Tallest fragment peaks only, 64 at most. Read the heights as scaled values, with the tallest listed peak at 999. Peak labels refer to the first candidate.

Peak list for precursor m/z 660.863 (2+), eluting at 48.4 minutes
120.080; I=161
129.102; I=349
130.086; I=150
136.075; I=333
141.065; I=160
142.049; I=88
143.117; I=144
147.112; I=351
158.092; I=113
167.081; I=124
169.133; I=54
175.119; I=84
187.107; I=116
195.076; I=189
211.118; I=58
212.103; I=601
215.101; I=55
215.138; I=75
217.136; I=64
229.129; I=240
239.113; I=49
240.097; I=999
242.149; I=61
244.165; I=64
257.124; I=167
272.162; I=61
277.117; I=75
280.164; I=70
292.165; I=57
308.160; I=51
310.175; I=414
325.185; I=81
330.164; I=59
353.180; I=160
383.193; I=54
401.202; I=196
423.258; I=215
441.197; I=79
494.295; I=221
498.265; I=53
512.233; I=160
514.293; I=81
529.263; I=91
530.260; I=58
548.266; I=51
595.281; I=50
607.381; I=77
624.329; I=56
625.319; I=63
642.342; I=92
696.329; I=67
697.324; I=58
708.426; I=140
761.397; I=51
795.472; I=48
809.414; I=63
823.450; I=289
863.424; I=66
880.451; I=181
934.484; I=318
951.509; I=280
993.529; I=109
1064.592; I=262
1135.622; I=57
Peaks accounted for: y1-18 (129.102) | y1-17 (130.086) | imm. Y (136.075) | y1 (147.112) | a1 (158.092) | int(TL) (215.138) | a2 (229.129) | b2-18 (239.113) | b2-17 (240.097) | int(LQ) (242.149) | b2 (257.124) | y2-18 (292.165) | y2 (310.175) | int(DTL) (330.164) | b3-17 (353.180) | int(DTLA) (401.202) | y3 (423.258) | y4 (494.295) | b4 (498.265) | b5-18 (595.281) | y5 (607.381) | b6-18 (696.329) | y6 (708.426) | b7-18 (809.414) | y7 (823.450) | b8-18 (880.451) | y8-17 (934.484) | y8 (951.509) | b9-18 (993.529) | y9 (1064.592) | y10 (1135.622)
Call: [Carbamidomethyl]-QALQDTLALYK
Match confidence: 60%
Lower-ranked matches: nothing close
Measured neutral mass: 1319.711 Da

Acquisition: This one is from Homo sapiens. Sample details: strain: HepG2-NTCP-K7; material: cell extract; time: 5 min; extract: streptavidin bead pull-down, urea elution. Protease: trypsin. Spectra were acquired by HCD fragmentation; the instrument was Orbitrap Exploris 480.